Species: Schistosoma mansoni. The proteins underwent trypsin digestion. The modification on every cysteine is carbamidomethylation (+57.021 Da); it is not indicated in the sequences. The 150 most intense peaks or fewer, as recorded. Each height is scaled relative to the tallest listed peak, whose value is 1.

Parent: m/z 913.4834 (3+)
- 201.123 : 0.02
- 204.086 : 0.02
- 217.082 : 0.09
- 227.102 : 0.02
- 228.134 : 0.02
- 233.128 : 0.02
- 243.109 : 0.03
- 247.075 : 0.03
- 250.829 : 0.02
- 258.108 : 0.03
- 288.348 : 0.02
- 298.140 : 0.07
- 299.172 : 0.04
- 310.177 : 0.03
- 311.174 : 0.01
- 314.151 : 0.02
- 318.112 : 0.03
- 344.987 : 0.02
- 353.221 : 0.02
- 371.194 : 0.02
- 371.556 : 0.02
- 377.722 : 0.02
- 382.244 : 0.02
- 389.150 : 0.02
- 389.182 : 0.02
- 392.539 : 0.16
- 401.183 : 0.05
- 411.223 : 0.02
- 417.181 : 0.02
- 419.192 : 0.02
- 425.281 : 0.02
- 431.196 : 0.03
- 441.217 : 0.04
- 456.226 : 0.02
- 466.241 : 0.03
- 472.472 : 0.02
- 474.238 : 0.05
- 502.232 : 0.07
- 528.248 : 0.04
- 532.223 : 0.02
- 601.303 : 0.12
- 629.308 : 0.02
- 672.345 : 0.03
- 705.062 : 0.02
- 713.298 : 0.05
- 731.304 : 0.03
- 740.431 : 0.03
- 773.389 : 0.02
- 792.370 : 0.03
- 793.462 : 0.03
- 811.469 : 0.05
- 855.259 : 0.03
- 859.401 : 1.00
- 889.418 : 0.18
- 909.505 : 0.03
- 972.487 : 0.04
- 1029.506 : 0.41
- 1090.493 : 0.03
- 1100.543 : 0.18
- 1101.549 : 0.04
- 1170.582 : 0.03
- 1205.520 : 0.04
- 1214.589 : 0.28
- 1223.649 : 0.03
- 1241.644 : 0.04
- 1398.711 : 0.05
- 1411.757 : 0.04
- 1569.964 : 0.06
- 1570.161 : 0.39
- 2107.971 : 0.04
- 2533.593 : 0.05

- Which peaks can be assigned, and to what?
  310.177	y2
441.217	y3
528.248	y4
859.401	y7
972.487	y8
1029.506	y9
1100.543	y10
1214.589	y11
1398.711	y13
431.196	b4
502.232	b5
601.303	b6
672.345	b7
773.389	b8
1241.644	b13
1411.757	b15
1223.649	b13-H2O
474.238	a5
228.134	int. IN
243.109	int. NAG
247.075	int. MD
299.172	int. AIN
318.112	int. MDA
382.244	int. KGPV
417.181	int. MDAV
419.192	int. PSFS
713.298	int. PSFSMY
1101.549	y10 iso1

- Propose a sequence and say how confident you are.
  ALMDAVATKGPVSVAINAGLPSFSMYK
Est. probability: 99%
Probable co-eluting peptide: SEIPEALLDSNSFMDNSPYYYQR (3+), giving b2 217.082, y3 466.241, y4 629.308, y5 792.370, y6 889.418, y8 1090.493, y9 1205.520